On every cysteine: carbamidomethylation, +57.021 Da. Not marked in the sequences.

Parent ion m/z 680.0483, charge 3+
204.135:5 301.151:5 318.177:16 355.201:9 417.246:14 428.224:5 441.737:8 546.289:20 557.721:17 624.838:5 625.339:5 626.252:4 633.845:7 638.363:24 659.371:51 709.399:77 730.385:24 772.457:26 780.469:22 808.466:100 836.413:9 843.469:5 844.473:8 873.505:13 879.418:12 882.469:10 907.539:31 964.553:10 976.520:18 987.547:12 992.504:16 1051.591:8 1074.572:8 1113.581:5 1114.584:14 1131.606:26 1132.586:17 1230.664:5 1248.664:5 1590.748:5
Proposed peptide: (carb)-DRLPLAVVGSNTIIEVNGK, near certain, 99%
Mass error: +0.6 ppm
Cleavages seen: 14 of 18
Protein match: Septin-7 (SEPTIN7, Q16181)
Residues: 242-260
Observed mass: 2037.123 Da
Residues the ladder does not order: D1-L3, P4-L5, G18-K19
Peak assignments: 204.135 (y2) | 318.177 (y3) | 417.246 (y4) | 546.289 (y5) | 659.371 (y6) | 772.457 (y7) | 873.505 (y8) | 987.547 (y9) | 1074.572 (y10) | 1131.606 (y11) | 1230.664 (y12) | 428.224 (b3) | 638.363 (b5) | 709.399 (b6) | 355.201 (b6++) | 808.466 (b7) | 907.539 (b8) | 964.553 (b9) | 1051.591 (b10) | 633.845 (b12++) | 301.151 (y3-NH3) | 1113.581 (y11-H2O) | 1114.584 (y11-NH3) | 1248.664 (b12-H2O) | 624.838 (b12-H2O++) | 780.469 (a7) | 625.339 (b12-H2O++ iso1)

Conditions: Organism of origin: Homo sapiens. The sample: strain: NB4; material: cells; medium: RPMI-1640; method: label-free nanoLC-MS/MS, Q Exactive, Top10 HCD. Proteolysis: trypsin. Acquired with HCD fragmentation.